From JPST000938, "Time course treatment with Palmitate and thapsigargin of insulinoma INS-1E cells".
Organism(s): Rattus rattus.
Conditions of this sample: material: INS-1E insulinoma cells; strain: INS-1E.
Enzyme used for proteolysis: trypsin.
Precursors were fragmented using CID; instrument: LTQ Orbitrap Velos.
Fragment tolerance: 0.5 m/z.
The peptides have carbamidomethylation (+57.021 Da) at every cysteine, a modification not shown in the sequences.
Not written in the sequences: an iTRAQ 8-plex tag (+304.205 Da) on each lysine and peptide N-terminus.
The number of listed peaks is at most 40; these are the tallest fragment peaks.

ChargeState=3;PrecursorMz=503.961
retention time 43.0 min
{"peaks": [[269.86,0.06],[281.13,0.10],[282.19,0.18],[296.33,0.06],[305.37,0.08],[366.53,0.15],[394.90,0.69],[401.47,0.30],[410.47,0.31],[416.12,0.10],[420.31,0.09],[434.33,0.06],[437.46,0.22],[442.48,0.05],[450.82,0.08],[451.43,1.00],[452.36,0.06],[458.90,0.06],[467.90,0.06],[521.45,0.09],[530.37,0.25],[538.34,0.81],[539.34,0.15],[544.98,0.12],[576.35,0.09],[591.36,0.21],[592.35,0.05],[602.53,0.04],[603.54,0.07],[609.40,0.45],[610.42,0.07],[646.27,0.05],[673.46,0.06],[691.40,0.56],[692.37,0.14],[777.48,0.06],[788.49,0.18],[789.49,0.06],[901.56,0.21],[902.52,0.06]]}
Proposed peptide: EAADPLASK, confident
Modified residues: only the fixed ones
Matched intensity: 76%
Protein match: Coatomer subunit beta (Copb1, P23514)
Location: 704-712
Marked peaks:
  269.86 y(2)^2
  305.37 y(3)^2
  394.90 b(5)^2
  401.47 y(5)-H2O^2
  410.47 y(5)^2
  451.43 y(1) or b(6)^2
  458.90 y(6)-H2O^2
  467.90 y(6)^2
  521.45 b(8)-H2O^2
  538.34 y(2)
  539.34 y(2) 13C
  576.35 b(3)
  591.36 y(3)-H2O
  609.40 y(3)
  610.42 y(3) 13C
  673.46 b(4)-H2O
  691.40 b(4)
  692.37 b(4) 13C
  788.49 b(5)
  789.49 b(5) 13C
  901.56 b(6)
  902.52 b(6) 13C